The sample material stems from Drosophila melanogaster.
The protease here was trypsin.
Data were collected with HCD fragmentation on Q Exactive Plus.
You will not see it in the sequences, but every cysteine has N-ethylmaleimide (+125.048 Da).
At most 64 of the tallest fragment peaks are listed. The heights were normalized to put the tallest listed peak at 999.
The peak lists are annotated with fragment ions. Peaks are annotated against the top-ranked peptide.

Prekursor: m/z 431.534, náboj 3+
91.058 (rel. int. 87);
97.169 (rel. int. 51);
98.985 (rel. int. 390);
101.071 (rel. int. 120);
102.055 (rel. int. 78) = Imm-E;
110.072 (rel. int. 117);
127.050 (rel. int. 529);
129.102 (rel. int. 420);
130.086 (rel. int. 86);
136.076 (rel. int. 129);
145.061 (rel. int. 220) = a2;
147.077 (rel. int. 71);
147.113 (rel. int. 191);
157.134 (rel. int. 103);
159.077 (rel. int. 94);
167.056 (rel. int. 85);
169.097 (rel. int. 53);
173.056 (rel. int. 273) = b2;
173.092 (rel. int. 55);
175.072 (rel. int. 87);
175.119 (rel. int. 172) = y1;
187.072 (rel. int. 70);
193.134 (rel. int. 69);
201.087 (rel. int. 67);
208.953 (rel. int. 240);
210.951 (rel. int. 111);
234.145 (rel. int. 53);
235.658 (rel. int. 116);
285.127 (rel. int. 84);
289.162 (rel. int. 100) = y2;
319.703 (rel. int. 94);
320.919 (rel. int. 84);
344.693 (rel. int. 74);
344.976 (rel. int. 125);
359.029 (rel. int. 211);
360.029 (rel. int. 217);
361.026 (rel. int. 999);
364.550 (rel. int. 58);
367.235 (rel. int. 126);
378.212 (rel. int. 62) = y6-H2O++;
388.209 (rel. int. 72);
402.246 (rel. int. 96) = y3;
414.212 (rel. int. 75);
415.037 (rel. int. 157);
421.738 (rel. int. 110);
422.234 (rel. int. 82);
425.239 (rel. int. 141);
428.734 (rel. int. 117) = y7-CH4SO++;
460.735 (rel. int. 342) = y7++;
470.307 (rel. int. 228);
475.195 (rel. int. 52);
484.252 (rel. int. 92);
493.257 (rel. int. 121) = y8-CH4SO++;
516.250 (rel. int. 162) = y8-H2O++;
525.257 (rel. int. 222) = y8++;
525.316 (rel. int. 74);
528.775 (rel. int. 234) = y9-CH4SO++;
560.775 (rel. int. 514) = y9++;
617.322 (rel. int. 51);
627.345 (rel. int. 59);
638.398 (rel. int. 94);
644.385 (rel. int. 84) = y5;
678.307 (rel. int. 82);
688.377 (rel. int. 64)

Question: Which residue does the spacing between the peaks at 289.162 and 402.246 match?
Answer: Observed 113.084, residue mass 113.084, matched to leucine or isoleucine (L/I).

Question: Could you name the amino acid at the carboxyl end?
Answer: Arginine, i.e. R.

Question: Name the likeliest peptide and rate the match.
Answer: GDAEM[+15.9949]ENKLNR [99%]

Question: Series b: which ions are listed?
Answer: b2.

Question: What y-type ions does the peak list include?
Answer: y1, y2, y3, y5, y7, y8 and y9.

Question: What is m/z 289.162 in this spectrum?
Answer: At m/z 289.162 the ion is y2, which denotes the last 2 residues (NR), charge 1+.

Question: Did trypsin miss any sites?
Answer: The count is 1, after K8.